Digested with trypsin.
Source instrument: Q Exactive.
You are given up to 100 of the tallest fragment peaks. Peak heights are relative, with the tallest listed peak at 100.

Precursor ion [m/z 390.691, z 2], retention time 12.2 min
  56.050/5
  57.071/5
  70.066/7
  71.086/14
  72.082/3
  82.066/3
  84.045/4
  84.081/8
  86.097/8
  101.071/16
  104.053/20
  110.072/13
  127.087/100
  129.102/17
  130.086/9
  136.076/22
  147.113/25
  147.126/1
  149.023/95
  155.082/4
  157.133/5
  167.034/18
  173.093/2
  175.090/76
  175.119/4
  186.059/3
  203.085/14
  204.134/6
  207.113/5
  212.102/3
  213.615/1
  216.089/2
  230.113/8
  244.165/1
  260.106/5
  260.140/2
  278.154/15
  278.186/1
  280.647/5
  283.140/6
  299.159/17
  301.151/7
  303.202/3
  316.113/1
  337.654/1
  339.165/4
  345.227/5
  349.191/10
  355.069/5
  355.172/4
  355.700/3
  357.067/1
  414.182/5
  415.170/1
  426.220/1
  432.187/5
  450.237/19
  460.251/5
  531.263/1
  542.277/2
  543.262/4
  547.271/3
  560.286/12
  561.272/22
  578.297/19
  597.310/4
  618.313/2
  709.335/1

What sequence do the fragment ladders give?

The precursor sits at m/z 390.691 with charge 2+, so the neutral mass is 779.367 Da.

With water plus a proton (19.018) as the starting point, the y ladder from the C-terminus reads:
y1 147.113: +128.095 = K
y2 278.154: +131.041 = M
y3 349.191: +71.037 = A
y4 450.237: +101.046 = T
y5 578.297: +128.060 = Q
y6 709.335: +131.038 = M
MH+ exceeds the last y ion by 71.04, corresponding to A

b series | from N-terminus | start H+ (1.007):
b2 203.085: +202.078 = a gap consistent with A + M, or D + S, or T + T
b4 432.187: +229.102 = a gap consistent with Q + T
Going from the last b ion to the whole peptide (MH+ minus water): 330.18 = an unresolved gap

Peptide: AMQTAMK | calculated mass: 779.367 Da.

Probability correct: 99%
Ion assignments: 147.113 is y1 +K, 278.154 is y2 +M, 349.191 is y3 +A, 450.237 is y4 +T, 578.297 is y5 +Q, 709.335 is y6 +M, 355.172 is y6 2+, 203.085 is b2 +AM, 432.187 is b4 +QT, 129.102 is y1-H2O, 130.086 is y1-NH3, 260.140 is y2-H2O, 560.286 is y5-H2O, 561.272 is y5-NH3, 280.647 is y5-H2O 2+, 414.182 is b4-H2O, 175.090 is a2, 283.140 is internal QTA-H2O, 301.151 is internal QTA, 84.045 is Q-NH3 immonium, 84.081 is K-NH3 immonium, 101.071 is Q immonium, 104.053 is M immonium